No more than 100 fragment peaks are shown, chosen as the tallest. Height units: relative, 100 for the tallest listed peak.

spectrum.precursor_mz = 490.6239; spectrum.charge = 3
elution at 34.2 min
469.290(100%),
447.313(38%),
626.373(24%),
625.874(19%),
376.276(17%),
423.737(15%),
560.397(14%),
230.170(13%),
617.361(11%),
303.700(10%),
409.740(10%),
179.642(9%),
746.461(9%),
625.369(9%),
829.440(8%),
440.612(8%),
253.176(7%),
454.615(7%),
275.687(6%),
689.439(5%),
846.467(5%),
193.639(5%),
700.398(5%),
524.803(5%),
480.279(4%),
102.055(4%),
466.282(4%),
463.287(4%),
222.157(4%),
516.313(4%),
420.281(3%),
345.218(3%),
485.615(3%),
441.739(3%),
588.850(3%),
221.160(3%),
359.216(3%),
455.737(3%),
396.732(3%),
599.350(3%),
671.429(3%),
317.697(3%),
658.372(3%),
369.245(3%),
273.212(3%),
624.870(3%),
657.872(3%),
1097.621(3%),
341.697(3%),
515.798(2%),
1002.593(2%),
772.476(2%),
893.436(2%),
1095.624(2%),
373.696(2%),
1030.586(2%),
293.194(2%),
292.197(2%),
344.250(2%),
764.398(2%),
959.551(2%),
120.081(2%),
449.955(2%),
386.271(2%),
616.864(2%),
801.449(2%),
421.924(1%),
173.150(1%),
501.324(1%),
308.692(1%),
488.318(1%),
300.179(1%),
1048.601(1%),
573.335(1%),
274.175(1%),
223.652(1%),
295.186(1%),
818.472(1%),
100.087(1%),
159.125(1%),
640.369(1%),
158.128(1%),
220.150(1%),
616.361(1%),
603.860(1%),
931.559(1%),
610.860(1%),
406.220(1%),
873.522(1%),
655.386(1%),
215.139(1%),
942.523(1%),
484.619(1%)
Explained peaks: 376.276 [y1 +K[TMT6plex]], 447.313 [y2 +A], 560.397 [y3 +L], 689.439 [y4 +E], 386.271 [b1 +[TMT6plex]-R], 193.639 [b1^2+], 317.697 [b3^2+ +FT], 455.737 [b5^2+ +M[Oxidation]E], 671.429 [y4-H2O], 772.476 [y5-CH4SO], 818.472 [y5-H2O], 409.740 [y5-H2O^2+], 873.522 [y6-CH4SO], 516.313 [b2-NH3], 617.361 [b3-NH3], 308.692 [b3-H2O^2+], 764.398 [b4-NH3], 846.467 [b5-CH4SO], 893.436 [b5-NH3], 959.551 [b6-CH4SO], 1030.586 [b7-CH4SO], 469.290 [precursor-CH4SO^3+], 484.619 [precursor-H2O^3+], 102.055 [immonium E], 120.081 [immonium F], 230.170 [cleaved tag]
Candidate: [TMT6plex]-RFTM[Oxidation]ELAK[TMT6plex]
Match confidence: near certain
Error: +1.4 ppm; Bonds covered: 6 of 7; Protein's organism: Rattus norvegicus; Observed mass: 1468.850 Da; Order not shown by the fragments: F2-T3

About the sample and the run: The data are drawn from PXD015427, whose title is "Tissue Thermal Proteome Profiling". Species sampled: Rattus norvegicus. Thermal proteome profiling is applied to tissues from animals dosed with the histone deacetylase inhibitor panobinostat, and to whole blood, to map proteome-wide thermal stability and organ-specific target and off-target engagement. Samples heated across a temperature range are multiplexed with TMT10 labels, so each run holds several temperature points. Proteolysis: trypsin. Acquired on Q Exactive with HCD.